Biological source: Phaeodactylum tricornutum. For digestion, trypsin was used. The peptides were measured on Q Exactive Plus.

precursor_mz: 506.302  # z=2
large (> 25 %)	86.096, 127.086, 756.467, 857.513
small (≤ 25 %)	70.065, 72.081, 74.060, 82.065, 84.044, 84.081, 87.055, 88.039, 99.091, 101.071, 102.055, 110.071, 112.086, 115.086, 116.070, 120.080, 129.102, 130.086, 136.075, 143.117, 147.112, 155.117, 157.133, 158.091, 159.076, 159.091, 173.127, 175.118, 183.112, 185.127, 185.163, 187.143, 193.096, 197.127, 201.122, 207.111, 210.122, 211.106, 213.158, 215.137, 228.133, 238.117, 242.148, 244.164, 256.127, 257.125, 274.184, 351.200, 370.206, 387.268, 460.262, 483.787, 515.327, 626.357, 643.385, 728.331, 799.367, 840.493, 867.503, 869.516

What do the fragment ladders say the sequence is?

Precursor m/z = 506.302, charge = 2+, neutral mass = 1010.589 Da.

y series | from C-terminus | start H2O + H+ (19.018):
y1 175.118: +156.100 = R
y2 274.184: +99.066 = V
y3 387.268: +113.084 = L/I
y4 515.327: +128.059 = Q
y5 643.385: +128.058 = Q
y6 756.467: +113.082 = L/I
y7 857.513: +101.046 = T
Mass difference, last y ion to MH+: 154.08 = P with the terminal +57.02

The peptide assignment is [Carbamidomethyl]-PTIQQLVR, for which the calculated mass is 1010.587 Da. The ladders do not distinguish L from I.

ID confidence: 0.85
Interpreted peaks:
127.086	a1
86.096	imm L/I
756.467	y6
857.513	y7
70.065	imm P
72.081	imm V
175.118	y1
643.385	y5
238.117	b2-H2O
228.133	a2
256.127	b2
84.044	imm Q-NH3
185.163	int. LV-CO
515.327	y4
213.158	int. LV
101.071	imm Q
74.060	imm T
351.200	b3-H2O
626.357	y5-NH3
158.091	y1-NH3
274.184	y2
197.127	int. TI-H2O
387.268	y3
215.137	int. TI
187.143	int. TI-CO
370.206	int. IQQ
112.086	imm R-NH3
840.493	y7-NH3
242.148	int. IQ